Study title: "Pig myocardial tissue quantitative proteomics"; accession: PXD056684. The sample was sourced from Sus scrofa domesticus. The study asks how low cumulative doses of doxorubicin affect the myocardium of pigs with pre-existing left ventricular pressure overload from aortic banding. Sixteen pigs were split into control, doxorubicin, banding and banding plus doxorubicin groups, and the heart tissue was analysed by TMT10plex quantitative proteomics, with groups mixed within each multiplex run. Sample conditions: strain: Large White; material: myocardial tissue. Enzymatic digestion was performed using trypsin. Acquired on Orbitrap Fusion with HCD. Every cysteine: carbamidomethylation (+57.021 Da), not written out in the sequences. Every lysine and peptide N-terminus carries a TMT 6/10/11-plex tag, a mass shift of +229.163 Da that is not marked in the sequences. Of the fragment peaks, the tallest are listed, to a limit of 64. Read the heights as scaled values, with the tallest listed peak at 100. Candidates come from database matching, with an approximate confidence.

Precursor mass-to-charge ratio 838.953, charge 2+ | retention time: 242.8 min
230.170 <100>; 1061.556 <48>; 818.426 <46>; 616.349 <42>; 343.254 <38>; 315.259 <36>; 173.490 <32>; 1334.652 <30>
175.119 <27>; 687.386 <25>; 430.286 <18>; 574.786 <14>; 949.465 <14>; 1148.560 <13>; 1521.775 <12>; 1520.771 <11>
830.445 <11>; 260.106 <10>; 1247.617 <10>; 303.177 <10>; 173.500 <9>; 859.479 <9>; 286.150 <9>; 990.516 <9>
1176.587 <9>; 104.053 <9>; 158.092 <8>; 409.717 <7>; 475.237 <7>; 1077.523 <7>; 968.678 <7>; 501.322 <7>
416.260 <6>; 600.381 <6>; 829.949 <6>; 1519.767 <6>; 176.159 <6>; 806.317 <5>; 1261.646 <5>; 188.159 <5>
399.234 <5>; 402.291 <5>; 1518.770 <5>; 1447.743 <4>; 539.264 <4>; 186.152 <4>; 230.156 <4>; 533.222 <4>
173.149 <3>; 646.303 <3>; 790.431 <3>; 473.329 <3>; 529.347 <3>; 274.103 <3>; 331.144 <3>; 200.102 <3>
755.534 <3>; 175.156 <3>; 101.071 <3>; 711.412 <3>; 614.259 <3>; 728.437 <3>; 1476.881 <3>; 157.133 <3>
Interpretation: ISADAMMQALLGAR
Estimated probability: 0.99
Modifications: only the fixed ones
Formula: C68[13C]4H126N19[15N]O21S2
Theoretical neutral mass: 1675.8952 Da
Share of listed intensity explained: 78%
Cleavages seen: 12 of 13
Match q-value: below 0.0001
Assignments:
230.170 <100> "tag ion"; 1061.556 <48> "y10+"; 818.426 <46> "b6+"; 616.349 <42> "b4+"; 343.254 <38> "b1+"; 315.259 <36> "a1+"; 173.490 <32> "unknown"; 1334.652 <30> "y13+"
175.119 <27> "y1+"; 687.386 <25> "b5+"; 430.286 <18> "b2+"; 574.786 <14> "unknown"; 949.465 <14> "b7+"; 1148.560 <13> "b9+"; 1521.775 <12> "unknown"; 1520.771 <11> "unknown"
830.445 <11> "prec-NH3++"; 260.106 <10> "int. MQ"; 1247.617 <10> "y12+"; 303.177 <10> "y3+"; 173.500 <9> "unknown"; 859.479 <9> "y8+"; 286.150 <9> "y3-NH3+"; 990.516 <9> "y9+"
1176.587 <9> "y11+"; 104.053 <9> "M immonium"; 158.092 <8> "y1-NH3+"; 409.717 <7> "unknown"; 475.237 <7> "unknown"; 1077.523 <7> "b8+"; 968.678 <7> "unknown"; 501.322 <7> "b3+"
416.260 <6> "y4+"; 600.381 <6> "y6+"; 829.949 <6> "prec-H2O++"; 1519.767 <6> "unknown"; 176.159 <6> "unknown"; 806.317 <5> "unknown"; 1261.646 <5> "b10+"; 188.159 <5> "unknown"
399.234 <5> "y4-NH3+"; 402.291 <5> "a2+"; 1518.770 <5> "unknown"; 1447.743 <4> "unknown"; 539.264 <4> "unknown"; 186.152 <4> "unknown"; 230.156 <4> "unknown"; 533.222 <4> "unknown"
173.149 <3> "unknown"; 646.303 <3> "unknown"; 790.431 <3> "a6+"; 473.329 <3> "a3+"; 529.347 <3> "y5+"; 274.103 <3> "int. SAD"; 331.144 <3> "int. MQA"; 200.102 <3> "int. QA"
755.534 <3> "unknown"; 175.156 <3> "unknown"; 101.071 <3> "Q immonium"; 711.412 <3> "y7-NH3+"; 614.259 <3> "unknown"; 728.437 <3> "y7+"; 1476.881 <3> "unknown"; 157.133 <3> "unknown"